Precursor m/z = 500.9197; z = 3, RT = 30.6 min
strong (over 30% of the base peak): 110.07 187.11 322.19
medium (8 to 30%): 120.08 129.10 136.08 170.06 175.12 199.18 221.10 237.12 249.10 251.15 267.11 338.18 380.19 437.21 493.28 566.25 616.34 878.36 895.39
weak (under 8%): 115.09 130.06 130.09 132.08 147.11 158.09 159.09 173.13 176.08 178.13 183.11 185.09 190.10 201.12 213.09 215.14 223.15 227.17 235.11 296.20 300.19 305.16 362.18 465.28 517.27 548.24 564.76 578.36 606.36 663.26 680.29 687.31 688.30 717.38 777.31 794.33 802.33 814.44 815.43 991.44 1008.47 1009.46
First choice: LLEHITNNEDFR
Conf.: 0.99
Modified residues: none
Chemical formula: C65H101N19O22
Error: +0.3 ppm
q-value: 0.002
Organism: Canis lupus
Termini: one end was not made by the enzyme
Order not fixed by the main ion series: E3-H4
Ion assignments: y1 175.12; y2 322.19; y3 437.21; y4 566.25; y6 794.33; y7 895.39; y8 1008.47; b2 227.17; b4 493.28; b5 606.36; y1-NH3 158.09; y2-NH3 305.16; y4-H2O 548.24; y6-NH3 777.31; y7-NH3 878.36; y8-NH3 991.44; y9-NH3++ 564.76; a2 199.18; a4 465.28; a5 578.36; internal IT 215.14; internal HI-CO 223.15; internal EH-H2O 249.10; internal HI 251.15; internal EH 267.11; internal LEH-H2O 362.18; internal LEH 380.19; Imm-H 110.07; Imm-F 120.08

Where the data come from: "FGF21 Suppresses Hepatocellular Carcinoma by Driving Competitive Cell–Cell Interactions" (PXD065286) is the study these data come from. Sample origin: Canis lupus familiaris. Conditions of this sample: strain: MDCK; material: cells; genotype: FLAG-tagged ASK1 stable expression with tetracycline-inducible Scrib shRNA; extract: biotin switch, anti-FLAG immunoprecipitation of ASK1, trypsin digest. The proteins underwent trypsin digestion. Source instrument: Q Exactive.